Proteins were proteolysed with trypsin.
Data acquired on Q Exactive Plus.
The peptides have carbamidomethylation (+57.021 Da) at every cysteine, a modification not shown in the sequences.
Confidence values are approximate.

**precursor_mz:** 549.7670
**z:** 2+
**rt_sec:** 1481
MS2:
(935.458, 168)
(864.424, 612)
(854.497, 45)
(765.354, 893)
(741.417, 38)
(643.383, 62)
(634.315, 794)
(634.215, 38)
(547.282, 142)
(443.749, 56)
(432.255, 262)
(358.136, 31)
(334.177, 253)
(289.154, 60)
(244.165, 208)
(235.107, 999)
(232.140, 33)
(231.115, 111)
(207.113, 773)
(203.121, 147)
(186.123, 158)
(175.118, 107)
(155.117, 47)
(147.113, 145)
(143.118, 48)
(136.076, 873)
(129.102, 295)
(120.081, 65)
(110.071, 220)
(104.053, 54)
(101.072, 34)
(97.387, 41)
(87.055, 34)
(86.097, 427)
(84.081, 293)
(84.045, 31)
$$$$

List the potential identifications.
YAVMSDSLGR, probability 99%

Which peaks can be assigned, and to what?
L/I immonium 86.10, M immonium 104.05, Y immonium 136.08, y1 175.12, internal VM-CO 203.12, a2 207.11, internal VM 231.12, y2 232.14, b2 235.11, b3 334.18, y4 432.26, y5 547.28, y6 634.32, y7 765.35, y8 864.42, y9 935.46

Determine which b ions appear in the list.
b2 and b3.

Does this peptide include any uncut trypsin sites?
Zero missed sites.